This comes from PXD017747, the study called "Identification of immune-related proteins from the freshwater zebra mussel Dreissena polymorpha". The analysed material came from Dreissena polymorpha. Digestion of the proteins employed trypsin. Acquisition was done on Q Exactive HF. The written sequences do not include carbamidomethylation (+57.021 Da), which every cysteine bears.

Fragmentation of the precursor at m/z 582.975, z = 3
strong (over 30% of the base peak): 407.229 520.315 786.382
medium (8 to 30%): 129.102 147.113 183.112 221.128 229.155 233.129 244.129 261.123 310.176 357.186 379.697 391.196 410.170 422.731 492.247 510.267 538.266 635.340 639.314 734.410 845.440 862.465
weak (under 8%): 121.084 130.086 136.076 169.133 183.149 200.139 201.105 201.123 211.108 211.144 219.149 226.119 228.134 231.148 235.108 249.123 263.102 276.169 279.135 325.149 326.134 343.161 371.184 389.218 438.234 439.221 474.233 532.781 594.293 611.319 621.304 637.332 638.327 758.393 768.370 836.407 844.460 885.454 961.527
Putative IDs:
#1 TFKDFFVQVDLPYK | high
Mods: none; Formula: C86H123N17O22; Monoisotopic mass: 1745.9029 Da; Matched intensity: 79%; Backbone bonds with an ion: 11 of 13; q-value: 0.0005; Protein match: NTR domain-containing protein (DPMN_172131, A0A9D4E2J1)
Fragment assignments:
y1-18	129.102
y1-17	130.086
Imm-Y	136.076
y1	147.113
internal-LP-28	183.149
internal-VQ-28	200.139
internal-LP	211.144
a2	221.128
internal-VQ	228.134
internal-PY-28	233.129
internal-DF-28	235.108
internal-KD	244.129
b2	249.123
internal-PY	261.123
internal-DF	263.102
internal-FK	276.169
y2	310.176
internal-QVD	343.161
y3-18	389.218
internal-FKD	391.196
y3	407.229
internal-DFF	410.170
y7-18^2	422.731
b4-18	474.233
b4	492.247
y4	520.315
internal-FKDF	538.266
a5	611.319
b5-18	621.304
y5	635.340
b5	639.314
y6	734.410
a6	758.393
b6-18	768.370
b6	786.382
y7-18	844.460
y7-17	845.440
y7	862.465
b7	885.454